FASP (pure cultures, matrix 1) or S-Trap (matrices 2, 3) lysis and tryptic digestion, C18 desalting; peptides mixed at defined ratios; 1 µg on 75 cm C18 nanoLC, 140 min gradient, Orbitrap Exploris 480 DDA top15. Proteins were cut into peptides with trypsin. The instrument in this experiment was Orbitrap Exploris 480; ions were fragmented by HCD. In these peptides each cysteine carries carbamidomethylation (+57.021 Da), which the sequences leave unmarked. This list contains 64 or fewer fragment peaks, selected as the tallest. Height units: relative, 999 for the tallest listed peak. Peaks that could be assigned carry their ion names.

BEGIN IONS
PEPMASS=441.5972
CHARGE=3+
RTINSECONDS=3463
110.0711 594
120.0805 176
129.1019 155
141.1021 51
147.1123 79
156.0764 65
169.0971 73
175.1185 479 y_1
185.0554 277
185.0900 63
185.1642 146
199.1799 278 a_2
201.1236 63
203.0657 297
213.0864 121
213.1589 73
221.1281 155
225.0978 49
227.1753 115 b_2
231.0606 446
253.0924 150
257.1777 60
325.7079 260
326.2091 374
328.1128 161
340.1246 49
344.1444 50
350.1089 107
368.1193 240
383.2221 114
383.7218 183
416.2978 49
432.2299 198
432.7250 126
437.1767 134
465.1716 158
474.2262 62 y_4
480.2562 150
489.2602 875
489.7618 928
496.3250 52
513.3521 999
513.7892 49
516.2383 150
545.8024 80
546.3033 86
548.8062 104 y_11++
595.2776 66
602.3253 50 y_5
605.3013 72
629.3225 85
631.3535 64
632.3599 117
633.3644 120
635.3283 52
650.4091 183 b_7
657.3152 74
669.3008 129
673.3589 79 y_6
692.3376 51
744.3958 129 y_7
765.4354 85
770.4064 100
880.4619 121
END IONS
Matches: {"LIAPAIAAKPSDR": "90%"}
PTMs: none
Mass error: -1.5 ppm
Explained intensity: 13%
Cleavages seen: 6 of 12
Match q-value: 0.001
Measured neutral mass: 1321.770 Da